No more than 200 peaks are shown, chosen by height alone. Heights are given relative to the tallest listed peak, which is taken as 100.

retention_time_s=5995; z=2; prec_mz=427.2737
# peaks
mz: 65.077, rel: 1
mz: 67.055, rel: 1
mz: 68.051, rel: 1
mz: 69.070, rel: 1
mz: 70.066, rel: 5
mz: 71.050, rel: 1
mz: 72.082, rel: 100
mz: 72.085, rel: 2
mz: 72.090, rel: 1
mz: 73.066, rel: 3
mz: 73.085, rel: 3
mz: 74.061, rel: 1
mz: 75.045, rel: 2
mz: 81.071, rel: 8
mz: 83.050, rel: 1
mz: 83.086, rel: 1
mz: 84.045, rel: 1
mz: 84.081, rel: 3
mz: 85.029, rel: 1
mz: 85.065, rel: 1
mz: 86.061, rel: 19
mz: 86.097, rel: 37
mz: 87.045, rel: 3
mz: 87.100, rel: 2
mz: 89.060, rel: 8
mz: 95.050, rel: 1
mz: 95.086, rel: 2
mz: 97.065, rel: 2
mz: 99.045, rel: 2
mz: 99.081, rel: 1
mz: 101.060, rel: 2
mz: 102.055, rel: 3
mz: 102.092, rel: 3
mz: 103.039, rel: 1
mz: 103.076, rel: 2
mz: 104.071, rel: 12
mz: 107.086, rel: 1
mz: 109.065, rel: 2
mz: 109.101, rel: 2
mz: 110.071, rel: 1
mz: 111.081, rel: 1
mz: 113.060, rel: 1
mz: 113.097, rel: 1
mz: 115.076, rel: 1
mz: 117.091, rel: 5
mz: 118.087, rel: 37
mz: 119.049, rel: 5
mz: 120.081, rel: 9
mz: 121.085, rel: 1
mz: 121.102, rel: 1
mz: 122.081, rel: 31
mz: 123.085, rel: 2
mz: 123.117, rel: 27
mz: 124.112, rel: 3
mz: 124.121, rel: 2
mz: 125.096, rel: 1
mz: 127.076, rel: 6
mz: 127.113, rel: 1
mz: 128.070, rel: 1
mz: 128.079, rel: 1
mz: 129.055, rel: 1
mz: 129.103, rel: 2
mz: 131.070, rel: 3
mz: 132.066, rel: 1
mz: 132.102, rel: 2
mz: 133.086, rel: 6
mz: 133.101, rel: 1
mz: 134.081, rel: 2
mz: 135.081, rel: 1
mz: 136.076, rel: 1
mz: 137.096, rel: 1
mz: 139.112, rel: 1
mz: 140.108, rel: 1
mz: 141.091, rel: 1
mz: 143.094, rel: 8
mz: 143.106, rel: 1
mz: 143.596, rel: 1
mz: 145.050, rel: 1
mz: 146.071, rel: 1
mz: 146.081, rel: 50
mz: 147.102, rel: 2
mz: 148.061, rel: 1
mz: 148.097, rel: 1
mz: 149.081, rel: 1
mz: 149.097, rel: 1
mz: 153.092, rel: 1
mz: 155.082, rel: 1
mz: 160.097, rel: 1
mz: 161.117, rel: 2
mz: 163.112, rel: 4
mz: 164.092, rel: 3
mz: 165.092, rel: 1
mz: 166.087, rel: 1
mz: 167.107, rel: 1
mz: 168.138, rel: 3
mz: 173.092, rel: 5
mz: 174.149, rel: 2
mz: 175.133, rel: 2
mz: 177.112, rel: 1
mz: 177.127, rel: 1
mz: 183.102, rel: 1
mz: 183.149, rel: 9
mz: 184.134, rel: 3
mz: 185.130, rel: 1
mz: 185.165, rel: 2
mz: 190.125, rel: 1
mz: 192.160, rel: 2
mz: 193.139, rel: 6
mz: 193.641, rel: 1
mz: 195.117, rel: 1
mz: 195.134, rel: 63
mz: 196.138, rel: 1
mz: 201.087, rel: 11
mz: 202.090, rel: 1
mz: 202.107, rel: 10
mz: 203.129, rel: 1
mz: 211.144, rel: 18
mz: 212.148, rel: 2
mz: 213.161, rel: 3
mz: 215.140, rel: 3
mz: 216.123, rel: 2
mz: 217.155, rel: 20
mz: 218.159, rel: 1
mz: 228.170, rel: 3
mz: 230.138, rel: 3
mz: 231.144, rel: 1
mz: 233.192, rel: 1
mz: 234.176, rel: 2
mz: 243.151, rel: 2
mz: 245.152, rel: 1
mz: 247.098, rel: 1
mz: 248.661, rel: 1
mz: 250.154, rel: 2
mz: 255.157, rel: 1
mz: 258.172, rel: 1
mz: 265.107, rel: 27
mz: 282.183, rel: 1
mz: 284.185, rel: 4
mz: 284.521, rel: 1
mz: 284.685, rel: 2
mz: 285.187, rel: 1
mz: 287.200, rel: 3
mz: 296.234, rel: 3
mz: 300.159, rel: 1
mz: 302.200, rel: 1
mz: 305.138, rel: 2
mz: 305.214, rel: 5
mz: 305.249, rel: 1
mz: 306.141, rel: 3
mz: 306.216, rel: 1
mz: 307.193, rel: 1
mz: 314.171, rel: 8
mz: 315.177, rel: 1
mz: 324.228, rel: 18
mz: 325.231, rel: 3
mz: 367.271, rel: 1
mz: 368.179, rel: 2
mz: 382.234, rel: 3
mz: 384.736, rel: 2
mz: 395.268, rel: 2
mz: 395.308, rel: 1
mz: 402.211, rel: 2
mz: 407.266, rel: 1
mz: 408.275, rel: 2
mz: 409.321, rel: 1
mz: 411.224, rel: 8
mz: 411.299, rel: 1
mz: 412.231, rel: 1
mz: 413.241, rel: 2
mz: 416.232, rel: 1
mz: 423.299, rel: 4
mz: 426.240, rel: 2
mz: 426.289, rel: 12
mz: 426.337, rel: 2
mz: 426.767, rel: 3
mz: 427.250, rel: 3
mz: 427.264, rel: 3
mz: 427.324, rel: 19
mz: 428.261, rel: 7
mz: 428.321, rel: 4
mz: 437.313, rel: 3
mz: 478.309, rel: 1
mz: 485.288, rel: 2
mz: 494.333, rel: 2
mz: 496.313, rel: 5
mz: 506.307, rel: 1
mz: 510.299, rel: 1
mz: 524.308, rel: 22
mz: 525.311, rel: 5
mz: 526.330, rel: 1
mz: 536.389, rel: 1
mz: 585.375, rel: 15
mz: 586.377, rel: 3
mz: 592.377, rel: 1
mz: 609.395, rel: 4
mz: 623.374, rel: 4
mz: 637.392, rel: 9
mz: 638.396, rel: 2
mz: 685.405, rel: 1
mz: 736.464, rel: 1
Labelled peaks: y1 +V (118.087), y2 +V (217.155), b2 +AE (201.087), b3 +L (314.171), b4 +P (411.224), b5 +I (524.308), b6 +I (637.392), b7 +V (736.464), a2 (173.092), a5 (496.313), a6 (609.395), LPI internal (324.228), PIIV internal (423.299), LPII internal (437.313), immonium P (70.066), immonium V (72.082), immonium E-H2O (84.045), immonium L/I (86.097), immonium E (102.055), immonium L/I M+1 (87.100), b2 M+1 (202.090), y2 M+1 (218.159), b3 M+1 (315.177), LPI internal M+1 (325.231), b4 M+1 (412.231), b5 M+1 (525.311), b6 M+1 (638.396)
Suggested sequence: AELPIIVV (high)
Theoretical neutral mass: 852.5321 Da | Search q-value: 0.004 | Taxon: Homo sapiens

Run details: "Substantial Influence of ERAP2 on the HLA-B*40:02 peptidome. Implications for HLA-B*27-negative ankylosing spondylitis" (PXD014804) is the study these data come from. Origin (species): Homo sapiens. Recorded for this sample: strain: HMy2.C1R transfected with HLA-B*40:02; material: B lymphoblastoid cells; extract: HLA class I-bound peptides (W6/32 immunoaffinity, acid elution). Digestion enzyme: none used. Run on Q Exactive, fragmented with HCD.